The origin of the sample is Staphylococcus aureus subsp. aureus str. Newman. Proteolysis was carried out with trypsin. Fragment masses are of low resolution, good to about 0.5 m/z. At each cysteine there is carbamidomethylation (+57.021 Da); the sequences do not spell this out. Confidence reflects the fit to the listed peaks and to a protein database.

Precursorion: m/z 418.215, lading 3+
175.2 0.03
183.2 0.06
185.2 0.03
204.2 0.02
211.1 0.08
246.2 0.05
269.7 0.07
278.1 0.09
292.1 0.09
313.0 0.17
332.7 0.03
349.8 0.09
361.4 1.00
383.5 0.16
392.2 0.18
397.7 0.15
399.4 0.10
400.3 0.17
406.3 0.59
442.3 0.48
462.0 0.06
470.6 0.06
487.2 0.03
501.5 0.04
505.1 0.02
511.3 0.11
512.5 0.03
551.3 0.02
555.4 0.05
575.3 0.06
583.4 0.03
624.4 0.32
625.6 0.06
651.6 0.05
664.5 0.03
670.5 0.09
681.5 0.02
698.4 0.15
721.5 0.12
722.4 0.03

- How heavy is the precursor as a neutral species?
  Using (m/z − 1.00728) × 3, the mass is 1251.623 Da.

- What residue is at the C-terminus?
  Residue: arginine (R).

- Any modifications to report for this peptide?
  Yes, a heavy SILAC label on R10.

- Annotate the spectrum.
  185.2 = y1; 313.0 = y2; 442.3 = y3; 555.4 = y4; 278.1 = y4++; 670.5 = y5; 583.4 = b5; 292.1 = b5++; 698.4 = b6; 349.8 = b6++; 406.3 = b7++; 397.7 = b7-H2O++ or b7-NH3++

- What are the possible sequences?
  FHGLQDIEQR(+10) (prob. 0.99)